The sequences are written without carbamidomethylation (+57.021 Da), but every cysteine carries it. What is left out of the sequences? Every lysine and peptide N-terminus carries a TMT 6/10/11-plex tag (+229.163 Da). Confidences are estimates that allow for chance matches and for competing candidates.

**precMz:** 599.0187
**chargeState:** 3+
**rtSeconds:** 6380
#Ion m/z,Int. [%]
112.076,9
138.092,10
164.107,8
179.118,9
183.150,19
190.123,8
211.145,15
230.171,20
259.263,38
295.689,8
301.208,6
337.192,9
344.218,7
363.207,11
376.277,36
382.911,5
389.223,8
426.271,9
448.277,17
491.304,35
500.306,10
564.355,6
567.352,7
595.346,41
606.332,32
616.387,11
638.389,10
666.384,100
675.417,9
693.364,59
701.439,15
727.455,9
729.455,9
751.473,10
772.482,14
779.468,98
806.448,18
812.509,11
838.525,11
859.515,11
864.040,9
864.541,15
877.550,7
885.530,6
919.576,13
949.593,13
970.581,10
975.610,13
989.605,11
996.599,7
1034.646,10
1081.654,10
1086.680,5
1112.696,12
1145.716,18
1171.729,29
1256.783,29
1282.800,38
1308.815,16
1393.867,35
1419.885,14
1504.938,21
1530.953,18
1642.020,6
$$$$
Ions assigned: 376.277 y1, 491.304 y2, 606.332 y3, 693.364 y4, 806.448 y5, 301.208 b1, 448.277 b2, 595.346 b3, 666.384 b4, 779.468 b5, 989.605 b7, 567.352 a3, 638.389 a4, 751.473 a5, 183.150 internal LP-CO, 211.145 internal LP, 230.171 whole tag
Ranked matches:
* AFFALPLLSN(deam)DK - very strong
Intensity explained: 47%; Cleavages seen: 10 of 11; From protein: DNA polymerase I (polA, O34996); Taxon: Bacillus subtilis; Observed mass: 1794.034 Da; Order not shown by the fragments: P6-L7

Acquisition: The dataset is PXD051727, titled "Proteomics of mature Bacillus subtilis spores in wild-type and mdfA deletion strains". Source species: Bacillus subtilis PY79. Recorded for this sample: strain: PY79; material: mature spores; extract: high pH reversed-phase peptide fraction; fraction: 7. Proteolytic enzyme: trypsin. Instrument of acquisition: Orbitrap Fusion.